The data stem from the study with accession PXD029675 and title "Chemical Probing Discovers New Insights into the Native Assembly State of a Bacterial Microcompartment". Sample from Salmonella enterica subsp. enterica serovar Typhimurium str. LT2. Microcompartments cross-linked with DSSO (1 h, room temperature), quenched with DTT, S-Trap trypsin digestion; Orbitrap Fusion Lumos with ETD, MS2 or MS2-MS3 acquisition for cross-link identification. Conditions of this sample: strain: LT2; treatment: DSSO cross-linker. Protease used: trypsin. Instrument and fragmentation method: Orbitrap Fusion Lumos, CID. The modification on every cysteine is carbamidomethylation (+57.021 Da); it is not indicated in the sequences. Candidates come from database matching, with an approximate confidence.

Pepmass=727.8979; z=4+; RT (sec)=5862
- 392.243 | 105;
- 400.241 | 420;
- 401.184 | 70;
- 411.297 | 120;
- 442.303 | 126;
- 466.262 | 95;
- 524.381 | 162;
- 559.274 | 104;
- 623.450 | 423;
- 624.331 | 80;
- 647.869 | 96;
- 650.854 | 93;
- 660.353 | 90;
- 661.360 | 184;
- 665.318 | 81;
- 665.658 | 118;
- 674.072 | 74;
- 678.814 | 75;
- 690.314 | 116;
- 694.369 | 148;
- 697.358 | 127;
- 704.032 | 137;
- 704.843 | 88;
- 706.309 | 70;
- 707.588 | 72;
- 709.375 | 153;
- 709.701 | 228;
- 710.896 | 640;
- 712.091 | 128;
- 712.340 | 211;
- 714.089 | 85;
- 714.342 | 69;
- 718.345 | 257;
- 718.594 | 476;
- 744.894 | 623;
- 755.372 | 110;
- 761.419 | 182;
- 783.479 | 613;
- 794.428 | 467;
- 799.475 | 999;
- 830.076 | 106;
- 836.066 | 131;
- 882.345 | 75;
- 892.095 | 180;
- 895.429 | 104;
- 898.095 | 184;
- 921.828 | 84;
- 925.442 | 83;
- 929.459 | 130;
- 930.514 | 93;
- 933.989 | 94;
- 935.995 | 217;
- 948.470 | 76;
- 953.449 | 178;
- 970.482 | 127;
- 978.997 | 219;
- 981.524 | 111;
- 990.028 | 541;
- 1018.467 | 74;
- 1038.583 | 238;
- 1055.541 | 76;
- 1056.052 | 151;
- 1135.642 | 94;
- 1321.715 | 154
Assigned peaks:
* 442.303 = y4+
* 799.475 = y7+
* 400.241 = y7++
* 930.514 = y8+
* 650.854 = y11++
* 694.369 = y12++
* 744.894 = y13++
* 794.428 = y14++
* 935.995 = y16++
* 411.297 = b4+
* 524.381 = b5+
* 623.450 = b6+
* 1038.583 = b10+
* 1135.642 = b11+
* 1321.715 = b12+
Match: LLIALVNADDPWVTSEQLMPM(+15.99)LPVVK - fair; LLIALVNADDPWVTSEQLM(+15.99)PMLPVVK - speculative
Measured neutral mass: 2907.562 Da